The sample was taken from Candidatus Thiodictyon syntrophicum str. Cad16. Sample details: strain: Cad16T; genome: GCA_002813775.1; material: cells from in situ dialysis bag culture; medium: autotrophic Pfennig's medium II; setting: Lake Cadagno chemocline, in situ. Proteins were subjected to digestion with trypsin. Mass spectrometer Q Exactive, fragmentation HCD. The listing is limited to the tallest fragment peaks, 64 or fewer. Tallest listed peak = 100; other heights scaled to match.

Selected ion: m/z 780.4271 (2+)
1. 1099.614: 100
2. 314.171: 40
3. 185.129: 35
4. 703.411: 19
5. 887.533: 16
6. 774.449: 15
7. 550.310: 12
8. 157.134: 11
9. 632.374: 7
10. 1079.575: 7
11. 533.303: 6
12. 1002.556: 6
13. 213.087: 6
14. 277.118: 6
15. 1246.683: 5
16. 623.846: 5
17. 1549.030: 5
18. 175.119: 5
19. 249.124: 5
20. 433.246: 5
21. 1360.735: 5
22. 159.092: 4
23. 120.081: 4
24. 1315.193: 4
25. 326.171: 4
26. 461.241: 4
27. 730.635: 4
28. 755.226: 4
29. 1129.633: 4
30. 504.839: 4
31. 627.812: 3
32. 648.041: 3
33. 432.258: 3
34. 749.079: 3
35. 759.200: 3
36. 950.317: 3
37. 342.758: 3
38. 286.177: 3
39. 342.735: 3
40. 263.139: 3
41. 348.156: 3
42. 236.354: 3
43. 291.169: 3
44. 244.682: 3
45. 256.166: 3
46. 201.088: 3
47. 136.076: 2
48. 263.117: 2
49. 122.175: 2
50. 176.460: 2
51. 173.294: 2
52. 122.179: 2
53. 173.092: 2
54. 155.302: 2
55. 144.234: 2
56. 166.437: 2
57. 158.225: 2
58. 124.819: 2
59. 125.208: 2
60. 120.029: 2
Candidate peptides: {"LAEFPDLAAVTGTVR": 0.99}
PTMs: none; Formula: C70H114N18O22; Calculated mass: 1558.8355 Da; Mass error: +2.7 ppm; Cleavages seen: 11 of 14; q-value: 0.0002; From protein: DUF480 domain-containing protein (THSYN_10420, A0A2K8U6X2); Species: Candidatus Thiodictyon; Observed mass: 1558.840 Da
Interpreted peaks: 120.081 = imm F, 157.134 = a2, 173.092 = internal-AE-CO, 175.119 = y1, 185.129 = b2, 201.088 = internal-AE, 213.087 = internal-PD, 249.124 = internal-EF-CO, 256.166 = internal-LAA, 277.118 = internal-EF, 286.177 = a3, 314.171 = b3, 326.171 = internal-PDL, 348.156 = internal-AEF, 432.258 = y4, 433.246 = a4, 461.241 = b4, 533.303 = y5, 550.310 = y11++, 623.846 = y12++, 632.374 = y6, 703.411 = y7, 774.449 = y8, 887.533 = y9, 1002.556 = y10, 1099.614 = y11, 1246.683 = y12